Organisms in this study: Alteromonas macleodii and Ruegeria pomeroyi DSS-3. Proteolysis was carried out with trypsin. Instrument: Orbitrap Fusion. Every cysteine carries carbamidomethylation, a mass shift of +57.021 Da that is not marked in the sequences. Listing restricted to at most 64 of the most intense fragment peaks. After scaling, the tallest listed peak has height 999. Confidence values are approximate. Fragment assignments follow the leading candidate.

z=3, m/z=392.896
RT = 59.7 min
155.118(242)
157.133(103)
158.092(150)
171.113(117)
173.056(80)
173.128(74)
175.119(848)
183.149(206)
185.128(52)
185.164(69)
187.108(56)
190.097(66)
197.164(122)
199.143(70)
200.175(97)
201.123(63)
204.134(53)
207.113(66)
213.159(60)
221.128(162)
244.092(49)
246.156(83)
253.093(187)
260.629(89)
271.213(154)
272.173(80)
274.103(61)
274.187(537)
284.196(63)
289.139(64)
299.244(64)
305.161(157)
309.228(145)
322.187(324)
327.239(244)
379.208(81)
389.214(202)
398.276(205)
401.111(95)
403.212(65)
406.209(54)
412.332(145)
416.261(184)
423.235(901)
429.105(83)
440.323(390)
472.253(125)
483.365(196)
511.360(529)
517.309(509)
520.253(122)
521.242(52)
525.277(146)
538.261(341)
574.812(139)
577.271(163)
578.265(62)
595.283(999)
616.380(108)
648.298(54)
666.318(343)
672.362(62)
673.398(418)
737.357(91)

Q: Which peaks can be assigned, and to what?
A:
175.12,y1
322.19,y2
423.24,y3
538.26,y4
595.28,y5
666.32,y6
737.36,y7
327.24,b3
440.32,b4
511.36,b5
158.09,y1-NH3
305.16,y2-NH3
406.21,y3-NH3
520.25,y4-H2O
260.63,y4-H2O(2+)
577.27,y5-H2O
289.14,y5-H2O(2+)
309.23,b3-H2O
155.12,b3-H2O(2+)
200.18,a2
299.24,a3
483.37,a5
157.13,internal IA-CO
173.06,internal GD
185.13,internal IA
185.16,internal VI-CO
199.14,internal VV
213.16,internal VI
244.09,internal AGD
274.10,internal GDT
284.20,internal VIA

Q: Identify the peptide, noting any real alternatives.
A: KVVIAAGDTFR
Conf.: 99%
Likely co-fragmented peptide: LGVTGLAR, charge 2, m/z 393.75; its peaks: b2 171.11, y2 246.16, y4 416.26, y5 517.31, y6 616.38, y7 673.40